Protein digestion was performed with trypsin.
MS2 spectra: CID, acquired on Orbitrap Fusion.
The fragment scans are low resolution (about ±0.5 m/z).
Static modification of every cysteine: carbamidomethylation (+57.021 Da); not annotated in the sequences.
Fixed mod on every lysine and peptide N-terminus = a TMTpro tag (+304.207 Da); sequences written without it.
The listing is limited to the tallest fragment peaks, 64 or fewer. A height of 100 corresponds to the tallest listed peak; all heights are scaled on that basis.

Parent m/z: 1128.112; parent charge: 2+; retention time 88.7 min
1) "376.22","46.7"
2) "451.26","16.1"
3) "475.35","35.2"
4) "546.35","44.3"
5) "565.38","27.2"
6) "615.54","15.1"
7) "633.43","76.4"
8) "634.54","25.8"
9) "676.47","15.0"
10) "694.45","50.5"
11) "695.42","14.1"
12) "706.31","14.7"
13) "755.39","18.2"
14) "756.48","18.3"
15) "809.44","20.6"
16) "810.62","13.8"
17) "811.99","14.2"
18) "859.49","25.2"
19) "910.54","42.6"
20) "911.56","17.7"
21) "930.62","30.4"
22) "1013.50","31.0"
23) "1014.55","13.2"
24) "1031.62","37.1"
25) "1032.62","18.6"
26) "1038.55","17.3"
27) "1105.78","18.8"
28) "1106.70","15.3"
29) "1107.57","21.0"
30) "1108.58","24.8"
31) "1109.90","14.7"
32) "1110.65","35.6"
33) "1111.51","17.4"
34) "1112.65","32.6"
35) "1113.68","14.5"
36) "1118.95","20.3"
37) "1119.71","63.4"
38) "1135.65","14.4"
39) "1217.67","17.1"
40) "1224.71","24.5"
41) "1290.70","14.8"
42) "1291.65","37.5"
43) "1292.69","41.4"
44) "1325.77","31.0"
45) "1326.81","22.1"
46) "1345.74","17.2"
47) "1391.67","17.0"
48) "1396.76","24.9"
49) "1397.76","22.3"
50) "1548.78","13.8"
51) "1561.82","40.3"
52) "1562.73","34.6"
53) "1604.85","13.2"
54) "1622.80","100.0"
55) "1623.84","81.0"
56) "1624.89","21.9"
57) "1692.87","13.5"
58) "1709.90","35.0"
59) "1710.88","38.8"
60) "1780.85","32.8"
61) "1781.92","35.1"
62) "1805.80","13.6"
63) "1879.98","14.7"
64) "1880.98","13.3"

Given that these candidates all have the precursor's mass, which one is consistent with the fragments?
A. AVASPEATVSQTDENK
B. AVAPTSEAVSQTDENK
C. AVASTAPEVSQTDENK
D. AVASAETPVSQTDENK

Answer: A
The matched b and y ions number 24 for A, 18 for B, 20 for C and 20 for D.

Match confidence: 0.99
Ion assignments: [(376.22, "b_1"), (451.26, "y_1"), (475.35, "b_2"), (546.35, "b_3"), (565.38, "y_2"), (615.54, "b_4-H2O"), (633.43, "b_4"), (634.54, "b_4 M+1"), (676.47, "y_3-H2O"), (694.45, "y_3"), (695.42, "y_3 M+1"), (809.44, "y_4"), (810.62, "y_4 M+1"), (811.99, "y_12++"), (859.49, "b_6"), (910.54, "y_5"), (911.56, "y_5 M+1"), (930.62, "b_7"), (1013.50, "b_8-H2O"), (1014.55, "b_8-H2O M+1"), (1031.62, "b_8"), (1032.62, "b_8 M+1"), (1038.55, "y_6"), (1107.57, "y_7-H2O"), (1108.58, "y_7-NH3"), (1112.65, "b_9-H2O"), (1113.68, "b_9-H2O M+1"), (1118.95, "precursor-H2O++"), (1217.67, "b_10"), (1224.71, "y_8"), (1325.77, "y_9"), (1326.81, "y_9 M+1"), (1345.74, "b_11"), (1396.76, "y_10"), (1397.76, "y_10 M+1"), (1561.82, "b_13"), (1562.73, "b_13 M+1"), (1604.85, "y_12-H2O"), (1622.80, "y_12"), (1623.84, "y_12 M+1"), (1692.87, "y_13-NH3"), (1709.90, "y_13"), (1710.88, "y_13 M+1"), (1780.85, "y_14"), (1781.92, "y_14 M+1"), (1879.98, "y_15"), (1880.98, "y_15 M+1")]